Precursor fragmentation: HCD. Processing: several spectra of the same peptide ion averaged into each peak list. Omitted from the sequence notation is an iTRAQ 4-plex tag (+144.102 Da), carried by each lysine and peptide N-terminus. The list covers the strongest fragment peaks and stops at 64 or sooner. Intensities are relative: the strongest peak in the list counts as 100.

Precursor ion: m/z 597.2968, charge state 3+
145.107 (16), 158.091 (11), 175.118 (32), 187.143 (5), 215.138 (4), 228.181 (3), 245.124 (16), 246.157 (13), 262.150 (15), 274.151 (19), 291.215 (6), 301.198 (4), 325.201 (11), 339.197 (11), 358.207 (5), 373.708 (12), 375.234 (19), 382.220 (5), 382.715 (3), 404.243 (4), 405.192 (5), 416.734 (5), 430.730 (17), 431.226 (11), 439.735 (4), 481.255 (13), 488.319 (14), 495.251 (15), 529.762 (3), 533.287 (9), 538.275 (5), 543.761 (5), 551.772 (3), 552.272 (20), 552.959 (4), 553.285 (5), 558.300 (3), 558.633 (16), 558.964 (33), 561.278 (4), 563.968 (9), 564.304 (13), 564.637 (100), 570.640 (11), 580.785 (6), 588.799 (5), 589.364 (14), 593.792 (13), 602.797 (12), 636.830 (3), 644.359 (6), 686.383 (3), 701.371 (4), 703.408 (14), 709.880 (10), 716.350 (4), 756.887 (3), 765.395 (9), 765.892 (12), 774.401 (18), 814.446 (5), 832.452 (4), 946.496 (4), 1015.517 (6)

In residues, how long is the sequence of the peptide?
12 amino acid residues.

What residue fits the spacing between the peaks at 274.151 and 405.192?
The step is 131.041; methionine (M) has residue mass 131.040 and matches it.

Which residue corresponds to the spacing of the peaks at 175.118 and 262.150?
The interval measures 87.032 and matches serine (S), residue mass 87.032.

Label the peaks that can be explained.
tag ion	145.107
y1-NH3	158.091
y1	175.118
int. TI-CO	187.143
int. TI	215.138
y2-NH3	245.124
a1	246.157
y2	262.150
b1	274.151
b3^2+	339.197
y3-NH3	358.207
b4-H3PO4^2+	373.708
y3	375.234
int. MK	404.243
b2	405.192
b5-H3PO4^2+	430.730
b5-H3PO4^2+ iso1	431.226
y4	488.319
b6-H3PO4^2+	495.251
b7-H3PO4^2+	552.272
parent-H3PO4^3+	564.637
y5	589.364
b8-H3PO4^2+	602.797
y10-H3PO4^2+	644.359
y6-NH3	686.383
y6	703.408
y11-H3PO4^2+	709.880
y7-H2O	814.446
y7	832.452
y8	946.496
y9-H3PO4	1015.517

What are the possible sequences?
1. EMKS(+79.97)NENTIISR (99%)

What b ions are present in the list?
b1, b2 and b3.

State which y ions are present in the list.
y1, y2, y3, y4, y5, y6, y7 and y8.

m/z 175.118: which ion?
m/z 175.118 is assigned as y1, that is, the last residue (R), charge 1+.